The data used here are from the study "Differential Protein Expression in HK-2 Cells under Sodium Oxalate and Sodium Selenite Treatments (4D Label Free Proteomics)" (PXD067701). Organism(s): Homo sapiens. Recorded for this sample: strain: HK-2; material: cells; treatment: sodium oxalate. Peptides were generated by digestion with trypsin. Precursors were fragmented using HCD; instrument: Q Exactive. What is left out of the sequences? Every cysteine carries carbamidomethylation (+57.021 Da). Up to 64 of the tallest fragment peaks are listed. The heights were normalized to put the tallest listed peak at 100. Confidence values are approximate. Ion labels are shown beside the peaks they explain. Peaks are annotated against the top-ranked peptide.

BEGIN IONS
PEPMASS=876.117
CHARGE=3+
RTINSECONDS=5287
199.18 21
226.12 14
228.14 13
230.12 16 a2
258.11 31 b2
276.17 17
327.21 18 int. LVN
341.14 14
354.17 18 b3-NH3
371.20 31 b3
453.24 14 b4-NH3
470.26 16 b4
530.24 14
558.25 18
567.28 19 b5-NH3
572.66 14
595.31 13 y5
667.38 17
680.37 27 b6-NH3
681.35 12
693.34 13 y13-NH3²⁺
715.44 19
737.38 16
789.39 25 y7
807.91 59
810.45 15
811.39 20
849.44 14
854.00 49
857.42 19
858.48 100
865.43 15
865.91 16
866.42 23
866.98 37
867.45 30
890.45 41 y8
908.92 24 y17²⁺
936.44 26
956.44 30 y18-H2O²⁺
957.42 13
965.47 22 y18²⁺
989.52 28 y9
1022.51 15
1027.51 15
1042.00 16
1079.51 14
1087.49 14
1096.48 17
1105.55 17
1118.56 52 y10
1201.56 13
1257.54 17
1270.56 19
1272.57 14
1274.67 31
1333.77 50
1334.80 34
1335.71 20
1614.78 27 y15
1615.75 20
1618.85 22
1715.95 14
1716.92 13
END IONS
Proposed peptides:
1) QELVNLLSDPDQGVEVTGHFETAK (confidence 90%)
Mods: none
Calculated mass: 2625.2922 Da
Intensity explained: 32%
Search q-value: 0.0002
Protein: Inter-alpha-trypsin inhibitor heavy chain H4 (ITIH4, Q3T052)
Organism: Bos taurus